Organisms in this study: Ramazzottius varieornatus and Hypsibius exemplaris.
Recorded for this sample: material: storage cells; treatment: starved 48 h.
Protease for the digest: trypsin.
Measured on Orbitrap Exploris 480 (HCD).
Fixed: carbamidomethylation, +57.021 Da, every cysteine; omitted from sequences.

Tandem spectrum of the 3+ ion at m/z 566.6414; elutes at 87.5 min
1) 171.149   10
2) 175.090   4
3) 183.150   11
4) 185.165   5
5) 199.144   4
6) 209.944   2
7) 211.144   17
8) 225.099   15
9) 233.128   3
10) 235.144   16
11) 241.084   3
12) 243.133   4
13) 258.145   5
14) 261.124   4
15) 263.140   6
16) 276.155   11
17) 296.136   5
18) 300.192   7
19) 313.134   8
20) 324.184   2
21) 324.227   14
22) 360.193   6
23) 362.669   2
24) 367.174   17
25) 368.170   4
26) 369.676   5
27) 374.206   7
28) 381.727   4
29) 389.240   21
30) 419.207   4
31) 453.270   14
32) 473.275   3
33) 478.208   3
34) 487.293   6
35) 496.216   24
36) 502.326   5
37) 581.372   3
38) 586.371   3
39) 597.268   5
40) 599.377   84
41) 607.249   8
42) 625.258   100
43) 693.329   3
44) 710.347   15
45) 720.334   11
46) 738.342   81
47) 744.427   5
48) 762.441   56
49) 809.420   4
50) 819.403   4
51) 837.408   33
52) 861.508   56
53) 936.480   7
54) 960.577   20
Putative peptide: HSAAEELVVYPLLEK (high, 99%)
Chemical formula: C78H124N18O24
Calculated monoisotopic mass: 1696.9036 Da
Precursor error: -0.7 ppm
Matched intensity: 96%
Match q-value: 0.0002
Protein's organism: Ramazzottius varieornatus
Neutral mass: 1696.902 Da
Identified fragments: 276.155 [y2]; 389.240 [y3]; 502.326 [y4]; 599.377 [y5]; 300.192 [y5++]; 762.441 [y6]; 381.727 [y6++]; 861.508 [y7]; 960.577 [y8]; 225.099 [b2]; 296.136 [b3]; 367.174 [b4]; 496.216 [b5]; 625.258 [b6]; 313.134 [b6++]; 738.342 [b7]; 369.676 [b7++]; 837.408 [b8]; 419.207 [b8++]; 936.480 [b9]; 258.145 [y2-H2O]; 581.372 [y5-H2O]; 744.427 [y6-H2O]; 478.208 [b5-H2O]; 607.249 [b6-H2O]; 720.334 [b7-H2O]; 819.403 [b8-H2O]; 710.347 [a7]; 809.420 [a8]; 171.149 [internal VV-CO]; 183.150 [internal PL-CO]; 199.144 [internal VV]; 211.144 [internal PL]; 233.128 [internal YP-CO]; 235.144 [internal VY-CO]; 243.133 [internal EL]; 261.124 [internal YP]; 263.140 [internal VY]; 324.227 [internal PLL]; 360.193 [internal VYP]; 374.206 [internal YPL]; 453.270 [internal PLLE]; 473.275 [internal VYPL]; 487.293 [internal YPLL]